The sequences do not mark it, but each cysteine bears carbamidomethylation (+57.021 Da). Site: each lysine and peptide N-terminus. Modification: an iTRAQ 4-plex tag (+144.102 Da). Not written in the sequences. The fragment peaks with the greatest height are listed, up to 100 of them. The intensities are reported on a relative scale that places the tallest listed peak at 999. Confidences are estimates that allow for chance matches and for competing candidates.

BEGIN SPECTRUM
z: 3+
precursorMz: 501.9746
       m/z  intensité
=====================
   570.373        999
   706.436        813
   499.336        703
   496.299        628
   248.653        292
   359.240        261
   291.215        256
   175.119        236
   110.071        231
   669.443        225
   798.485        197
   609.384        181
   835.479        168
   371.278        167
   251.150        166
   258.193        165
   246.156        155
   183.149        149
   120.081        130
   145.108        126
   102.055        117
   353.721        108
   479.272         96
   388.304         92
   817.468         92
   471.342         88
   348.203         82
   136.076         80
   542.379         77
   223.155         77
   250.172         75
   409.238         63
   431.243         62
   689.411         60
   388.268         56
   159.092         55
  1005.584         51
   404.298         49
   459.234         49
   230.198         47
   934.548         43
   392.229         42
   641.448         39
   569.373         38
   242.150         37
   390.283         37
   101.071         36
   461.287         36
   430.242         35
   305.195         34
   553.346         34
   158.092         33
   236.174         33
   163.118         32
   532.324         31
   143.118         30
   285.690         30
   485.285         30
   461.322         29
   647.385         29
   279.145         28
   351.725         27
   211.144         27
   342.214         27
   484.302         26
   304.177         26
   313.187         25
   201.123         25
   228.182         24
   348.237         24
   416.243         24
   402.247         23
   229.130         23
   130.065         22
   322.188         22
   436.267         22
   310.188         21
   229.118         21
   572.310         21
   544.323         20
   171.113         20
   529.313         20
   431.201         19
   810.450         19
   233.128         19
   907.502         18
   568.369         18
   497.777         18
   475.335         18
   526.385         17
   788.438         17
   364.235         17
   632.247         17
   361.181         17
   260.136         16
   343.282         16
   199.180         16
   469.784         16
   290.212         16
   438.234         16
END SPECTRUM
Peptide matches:
1) LLQAVEPIHLAR	99%
Theoretical neutral mass: 1502.9055 Da | Cleavages seen: 11 of 11 | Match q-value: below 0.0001 | Protein's organism: Mus musculus | Observed mass: 1502.902 Da
Ion assignments: 175.119 [y(1) +R]; 246.156 [y(2) +A]; 359.240 [y(3) +L]; 496.299 [y(4) +H]; 248.653 [y(4)++]; 609.384 [y(5) +I]; 305.195 [y(5)++]; 706.436 [y(6) +P]; 353.721 [y(6)++]; 835.479 [y(7) +E]; 934.548 [y(8) +V]; 1005.584 [y(9) +A]; 258.193 [b(1) +L]; 371.278 [b(2) +L]; 499.336 [b(3) +Q]; 570.373 [b(4) +A]; 669.443 [b(5) +V]; 798.485 [b(6) +E]; 158.092 [y(1)-NH3]; 229.130 [y(2)-NH3]; 342.214 [y(3)-NH3]; 479.272 [y(4)-NH3]; 689.411 [y(6)-NH3]; 817.468 [y(7)-H2O]; 409.238 [y(7)-H2O++]; 553.346 [b(4)-NH3]; 230.198 [a(1)]; 343.282 [a(2)]; 471.342 [a(3)]; 542.379 [a(4)]; 641.448 [a(5)]; 143.118 [internal AV-CO]; 171.113 [internal AV]; 183.149 [internal PI-CO]; 201.123 [internal VE-CO]; 211.144 [internal PI]; 223.155 [internal IH-CO]; 229.118 [internal VE]; 242.150 [internal LQ]; 251.150 [internal IH]; 313.187 [internal LQA]; 322.188 [internal HLA]; 348.203 [internal PIH]; 364.235 [internal IHL]; 461.287 [internal PIHL]; 532.324 [internal PIHLA]; 101.071 [imm Q]; 102.055 [imm E]; 110.071 [imm H]; 145.108 [tag ion]

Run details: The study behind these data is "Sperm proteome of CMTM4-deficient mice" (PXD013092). Species sampled: Mus musculus. Conditions of this sample: material: sperm; itraq mix: Cmtm4 knockout and wild type. The peptides result from digestion with trypsin. Run on Q Exactive.